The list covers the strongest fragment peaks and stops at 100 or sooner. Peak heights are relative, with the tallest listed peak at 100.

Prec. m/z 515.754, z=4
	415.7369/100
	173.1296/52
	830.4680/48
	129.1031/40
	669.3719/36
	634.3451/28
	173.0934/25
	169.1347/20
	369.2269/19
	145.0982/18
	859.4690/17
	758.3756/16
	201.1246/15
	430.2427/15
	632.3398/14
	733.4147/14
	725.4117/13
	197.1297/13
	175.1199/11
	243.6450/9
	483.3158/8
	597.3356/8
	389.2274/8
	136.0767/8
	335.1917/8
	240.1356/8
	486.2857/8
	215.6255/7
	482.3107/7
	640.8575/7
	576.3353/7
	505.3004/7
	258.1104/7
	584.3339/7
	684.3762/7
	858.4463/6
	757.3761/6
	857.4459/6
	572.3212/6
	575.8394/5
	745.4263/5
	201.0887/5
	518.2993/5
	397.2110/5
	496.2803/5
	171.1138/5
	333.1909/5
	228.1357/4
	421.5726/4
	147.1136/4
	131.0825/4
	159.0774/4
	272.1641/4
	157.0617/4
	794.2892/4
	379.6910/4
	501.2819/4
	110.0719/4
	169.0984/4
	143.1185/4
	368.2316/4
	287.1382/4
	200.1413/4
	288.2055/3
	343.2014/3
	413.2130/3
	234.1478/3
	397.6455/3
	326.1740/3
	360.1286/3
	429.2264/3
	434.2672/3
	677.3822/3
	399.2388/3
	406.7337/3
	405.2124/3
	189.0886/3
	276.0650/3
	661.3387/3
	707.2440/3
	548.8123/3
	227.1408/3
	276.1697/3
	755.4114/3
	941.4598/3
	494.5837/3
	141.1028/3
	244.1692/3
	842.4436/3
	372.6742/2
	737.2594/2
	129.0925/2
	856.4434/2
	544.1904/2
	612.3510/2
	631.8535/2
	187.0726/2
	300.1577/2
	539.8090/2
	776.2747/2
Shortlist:
- (+57.02)-SDM(+15.99)HYSVAEGLKPAAPSAR, 40%
- SDM(+15.99)H(+57.02)YSVAEGLKPAAPSAR, 20%
- SD(+57.02)M(+15.99)HYSVAEGLKPAAPSAR, 10%
The doubt is over which residue is modified.
Neutral mass: 2058.987 Da
Marked peaks, taking the likeliest candidate:
H immonium	110.07
Y immonium	136.08
y1	175.12
y4^2+	215.63
y3	333.19
y7^2+	335.19
b6^2+	397.65
y8^2+	399.24
y4-NH3	413.21
y4	430.24
y5	501.28
y11-H2O^2+	539.81
b4	544.19
y11^2+	548.81
y6	572.32
y12^2+	584.33
y7	669.37
y14^2+	677.38
b5	707.24
b6-H2O	776.27
b6	794.29

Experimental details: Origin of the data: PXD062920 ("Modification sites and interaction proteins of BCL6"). The analysed material came from Homo sapiens. BCL6 immunoprecipitation, gel band excision, in-gel trypsin digestion; LC-MS/MS on Orbitrap Fusion Lumos. Sample conditions: material: BCL6 immunocomplex gel band; extract: BCL6 immunoprecipitation, in-gel trypsin digest; treatment: bait: BCL6. enzyme=trypsin. The instrument was Orbitrap Fusion Lumos, and the fragmentation method was HCD.